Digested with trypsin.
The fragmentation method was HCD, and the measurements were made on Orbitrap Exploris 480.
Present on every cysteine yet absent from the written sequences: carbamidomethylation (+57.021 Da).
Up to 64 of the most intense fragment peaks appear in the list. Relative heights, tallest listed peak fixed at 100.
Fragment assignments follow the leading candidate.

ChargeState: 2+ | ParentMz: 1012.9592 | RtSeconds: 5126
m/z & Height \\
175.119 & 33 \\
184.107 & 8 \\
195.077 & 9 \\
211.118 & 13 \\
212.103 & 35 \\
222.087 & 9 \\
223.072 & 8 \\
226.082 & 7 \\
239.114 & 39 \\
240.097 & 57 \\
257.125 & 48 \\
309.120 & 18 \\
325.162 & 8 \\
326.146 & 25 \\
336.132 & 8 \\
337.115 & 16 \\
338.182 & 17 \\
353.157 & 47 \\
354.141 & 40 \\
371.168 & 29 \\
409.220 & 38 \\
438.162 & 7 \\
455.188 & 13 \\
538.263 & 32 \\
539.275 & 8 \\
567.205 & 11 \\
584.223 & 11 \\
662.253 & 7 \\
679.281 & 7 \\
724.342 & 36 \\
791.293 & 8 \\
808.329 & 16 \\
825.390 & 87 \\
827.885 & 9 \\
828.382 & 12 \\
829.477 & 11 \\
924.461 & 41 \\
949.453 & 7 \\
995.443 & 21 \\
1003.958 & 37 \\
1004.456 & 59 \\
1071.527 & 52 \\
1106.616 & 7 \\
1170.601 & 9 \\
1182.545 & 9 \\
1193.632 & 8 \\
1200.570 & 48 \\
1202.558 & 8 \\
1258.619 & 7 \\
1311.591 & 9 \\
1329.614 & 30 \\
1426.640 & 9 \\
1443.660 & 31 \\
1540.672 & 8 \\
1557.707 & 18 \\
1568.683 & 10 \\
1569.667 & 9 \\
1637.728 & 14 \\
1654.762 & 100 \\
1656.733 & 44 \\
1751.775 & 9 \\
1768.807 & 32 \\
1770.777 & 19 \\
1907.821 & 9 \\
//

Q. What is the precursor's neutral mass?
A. Computed: 2023.904 Da. Method: (m/z − 1.00728) × 2.

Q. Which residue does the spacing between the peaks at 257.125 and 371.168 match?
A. Between the peaks lies a gap of 114.043, matching asparagine (N), for which the residue mass is 114.043.

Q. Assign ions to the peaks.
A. y1 +R (175.12), y2 +Y (338.18), y3 +A (409.22), y4 +E (538.26), y5 +W (724.34), y6 +T (825.39), y7 +V (924.46), y8 +F (1071.53), y9 +E (1200.57), y10 +E (1329.61), y11 +N (1443.66), y12 +N (1557.71), y13 +P (1654.76), y13++ (827.89), y14 +N (1768.81), b2 +QQ (257.13), b3 +N (371.17), y10-H2O (1311.59), y11-NH3 (1426.64), y12-NH3 (1540.67), y13-NH3 (1637.73), y14-NH3 (1751.78), b2-H2O (239.11), b2-NH3 (240.10), b3-H2O (353.16), b3-NH3 (354.14), b6-NH3 (679.28), b7-NH3 (808.33), precursor-H2O++ (1003.96), precursor-NH3++ (1004.46), internal-NP-CO (184.11), internal-NP (212.10), internal-NPN (326.15), internal-PNNE (455.19), y13++ isotope (828.38)

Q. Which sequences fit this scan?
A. QQNPNNEEFVTWEAYR 0.99

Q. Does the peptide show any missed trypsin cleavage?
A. There are none.

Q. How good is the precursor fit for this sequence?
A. +0.7 ppm, based on a calculated m/z of 1012.9585.

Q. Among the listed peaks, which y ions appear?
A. y1, y2, y3, y4, y5, y6, y7, y8, y9, y10, y11, y12, y13 and y14.

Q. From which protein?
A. Reticulocalbin-3 (692759, Q93136), residues 114 to 129 (other genes whose proteins hold it: 1).